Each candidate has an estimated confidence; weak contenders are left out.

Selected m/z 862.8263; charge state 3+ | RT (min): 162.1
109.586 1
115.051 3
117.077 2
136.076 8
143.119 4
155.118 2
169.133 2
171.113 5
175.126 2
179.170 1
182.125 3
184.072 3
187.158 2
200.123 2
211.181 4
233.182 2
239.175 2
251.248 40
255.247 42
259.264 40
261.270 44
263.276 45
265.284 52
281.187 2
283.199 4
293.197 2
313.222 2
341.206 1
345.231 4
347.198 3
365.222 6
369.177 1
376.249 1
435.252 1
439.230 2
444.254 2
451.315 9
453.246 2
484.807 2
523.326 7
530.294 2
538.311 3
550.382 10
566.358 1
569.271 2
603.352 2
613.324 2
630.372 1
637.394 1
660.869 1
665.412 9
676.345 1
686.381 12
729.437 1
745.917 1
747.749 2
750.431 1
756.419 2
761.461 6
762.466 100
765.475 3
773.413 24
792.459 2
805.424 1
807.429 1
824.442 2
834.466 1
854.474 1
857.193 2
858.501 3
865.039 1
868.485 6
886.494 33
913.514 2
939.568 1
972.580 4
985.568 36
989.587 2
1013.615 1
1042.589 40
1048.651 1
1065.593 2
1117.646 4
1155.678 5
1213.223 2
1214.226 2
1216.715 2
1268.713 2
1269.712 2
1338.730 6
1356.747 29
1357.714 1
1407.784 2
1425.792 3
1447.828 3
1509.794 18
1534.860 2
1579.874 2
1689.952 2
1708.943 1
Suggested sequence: [TMTpro]-AFYSIVGLNSLGAQVPDVK[TMTpro] 0.99
Elemental formula: C107[13C]14H194N24[15N]4O33; Calculated monoisotopic mass: 2585.4714 Da; Precursor error: -5.5 ppm; Bond coverage: 16 of 18; Measured neutral mass: 2585.457 Da; Cleavage: one end was not made by the enzyme; Stretches of unproven order: G12-A13, Q14-V15
Ion assignments:
ion	m/z
y1	451.315
y2	550.382
y3	665.412
y4	762.466
y6	989.587
y8	1117.646
b1	376.249
b2	523.326
b3	686.381
b4	773.413
b5	886.494
b6	985.568
b7	1042.589
b8	1155.678
b9	1269.712
b10	1356.747
y6-NH3	972.580
y13-H2O 2+	792.459
b5-H2O	868.485
b10-H2O	1338.730
b13-H2O	1579.874
b14-NH3	1708.943
a5	858.501
internal GL-CO	143.119
internal GL	171.113
immonium Y	136.076

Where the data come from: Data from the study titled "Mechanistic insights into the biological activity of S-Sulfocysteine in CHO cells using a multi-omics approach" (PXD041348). This one is from Cricetulus griseus. The sample: run type: fraction series; strain: CHO-K1 GS; material: cells; extract: tryptic peptides, high pH reversed-phase fraction; fraction: fraction 4. Digestion was done with trypsin. Measurements were performed with timsTOF Pro as the instrument.